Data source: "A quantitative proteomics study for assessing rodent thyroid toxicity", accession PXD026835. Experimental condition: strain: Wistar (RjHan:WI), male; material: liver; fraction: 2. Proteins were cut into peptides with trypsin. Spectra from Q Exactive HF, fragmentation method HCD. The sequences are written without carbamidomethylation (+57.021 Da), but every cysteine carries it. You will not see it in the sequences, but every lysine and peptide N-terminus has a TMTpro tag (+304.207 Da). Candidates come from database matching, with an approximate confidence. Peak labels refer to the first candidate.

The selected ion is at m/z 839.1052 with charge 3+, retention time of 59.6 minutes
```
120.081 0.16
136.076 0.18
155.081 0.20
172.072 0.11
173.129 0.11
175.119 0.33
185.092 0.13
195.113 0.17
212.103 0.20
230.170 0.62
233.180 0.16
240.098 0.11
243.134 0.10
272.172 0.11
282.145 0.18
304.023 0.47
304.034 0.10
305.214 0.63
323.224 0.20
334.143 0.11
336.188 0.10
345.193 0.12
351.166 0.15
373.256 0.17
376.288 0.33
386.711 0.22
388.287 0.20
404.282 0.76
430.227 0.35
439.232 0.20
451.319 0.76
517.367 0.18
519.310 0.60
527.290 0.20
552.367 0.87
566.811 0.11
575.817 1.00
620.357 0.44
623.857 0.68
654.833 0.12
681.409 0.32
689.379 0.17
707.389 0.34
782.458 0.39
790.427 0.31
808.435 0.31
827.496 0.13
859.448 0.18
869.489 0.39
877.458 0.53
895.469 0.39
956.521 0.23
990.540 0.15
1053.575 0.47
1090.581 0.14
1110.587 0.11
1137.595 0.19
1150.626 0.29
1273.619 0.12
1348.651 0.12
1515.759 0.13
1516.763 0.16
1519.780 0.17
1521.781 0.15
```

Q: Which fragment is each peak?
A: 155.08 GP internal; 172.07 NG internal; 185.09 PS internal; 195.11 PP internal; 212.10 GGP internal; 243.13 LE internal; 282.15 PPS internal; 305.21 whole tag; 376.29 a1; 404.28 b1; 451.32 y1; 519.31 b2; 527.29 y7 2+; 552.37 y2; 566.81 y8-H2O 2+; 575.82 y8 2+; 620.36 b3; 681.41 y3; 689.38 b4-H2O; 707.39 b4; 782.46 y4; 790.43 b5-H2O; 808.44 b5; 869.49 y5; 877.46 b6-H2O; 895.47 b6; 956.52 y6; 990.54 b7-H2O; 1053.58 y7; 1137.60 b8; 1150.63 y8; 1348.65 b11-NH3

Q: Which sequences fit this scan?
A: VDTSTSLENGGPPSSTETK (confident, 99%)

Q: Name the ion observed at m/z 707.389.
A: m/z 707.389 is identified as b4, representing the first 4 residues (VDTS), charge 1+.

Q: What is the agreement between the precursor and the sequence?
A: Calculated m/z: 839.1055; error: -0.3 ppm.